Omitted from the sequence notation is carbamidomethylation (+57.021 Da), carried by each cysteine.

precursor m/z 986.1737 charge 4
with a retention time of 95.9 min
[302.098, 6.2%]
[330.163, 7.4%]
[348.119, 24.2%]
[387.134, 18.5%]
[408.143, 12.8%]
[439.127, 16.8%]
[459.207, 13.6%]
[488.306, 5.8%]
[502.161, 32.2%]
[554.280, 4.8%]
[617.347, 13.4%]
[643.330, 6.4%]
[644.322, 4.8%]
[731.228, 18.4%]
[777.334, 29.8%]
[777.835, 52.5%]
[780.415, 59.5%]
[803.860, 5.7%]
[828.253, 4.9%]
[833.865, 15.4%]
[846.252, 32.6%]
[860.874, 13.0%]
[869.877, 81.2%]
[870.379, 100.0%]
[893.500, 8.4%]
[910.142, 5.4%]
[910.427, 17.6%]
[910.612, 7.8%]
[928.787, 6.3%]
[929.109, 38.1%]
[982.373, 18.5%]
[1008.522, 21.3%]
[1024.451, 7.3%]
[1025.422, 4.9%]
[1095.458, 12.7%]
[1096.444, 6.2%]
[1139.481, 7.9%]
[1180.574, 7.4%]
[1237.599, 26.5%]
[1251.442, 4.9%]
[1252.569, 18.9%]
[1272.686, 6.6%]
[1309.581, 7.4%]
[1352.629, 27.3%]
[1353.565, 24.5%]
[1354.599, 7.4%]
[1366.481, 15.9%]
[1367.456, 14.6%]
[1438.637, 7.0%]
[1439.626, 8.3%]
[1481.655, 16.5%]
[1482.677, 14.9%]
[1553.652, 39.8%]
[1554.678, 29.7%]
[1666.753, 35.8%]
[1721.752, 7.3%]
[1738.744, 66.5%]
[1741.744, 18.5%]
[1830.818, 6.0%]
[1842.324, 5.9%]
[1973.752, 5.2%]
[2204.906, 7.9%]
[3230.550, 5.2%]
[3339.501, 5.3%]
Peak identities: 488.31 (y4), 617.35 (y5), 780.42 (y6), 893.50 (y7), 1008.52 (y8), 1180.57 (y10), 1237.60 (y11), 1352.63 (y12), 1481.66 (y13), 1738.74 (y15), 869.88 (y15(2+)), 330.16 (b3), 459.21 (b4), 643.33 (b6), 1024.45 (b9), 1139.48 (b10), 1252.57 (b11), 1309.58 (b12), 1438.64 (b13), 1553.65 (b14), 777.33 (b14(2+)), 1666.75 (b15), 833.87 (b15(2+)), 860.87 (y15-H2O(2+)), 554.28 (b5-H2O), 302.10 (internal GED), 387.13 (internal PCE), 439.13 (internal YDC), 502.16 (internal PCED), 777.84 (b14(2+) iso1), 870.38 (y15(2+) iso1)
Peptide: SLEELADEHDLGEDIYDCVPCEDGGDDIYEDIIK - almost certain
Mods: only the fixed ones | Chemical formula: C166H249N39O68S2 | Calculated monoisotopic mass: 3940.6667 Da | Precursor error: -0.2 ppm | From protein: Guanine nucleotide exchange factor VAV2 (VAV2, P52735) | Protein positions: 144-177 | Neutral mass: 3940.666 Da | Order not shown by the fragments: S1-E3, L5-A6, D7-H9, Y16-V19, P20-C21, G25-D26, D31-K34

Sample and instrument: Sampled organism(s): Homo sapiens. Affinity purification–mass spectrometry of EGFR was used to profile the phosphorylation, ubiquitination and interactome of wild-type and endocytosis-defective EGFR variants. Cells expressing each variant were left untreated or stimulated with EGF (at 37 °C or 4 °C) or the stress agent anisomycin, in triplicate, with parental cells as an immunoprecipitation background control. For digestion, trypsin was used. Method used for fragmentation: HCD.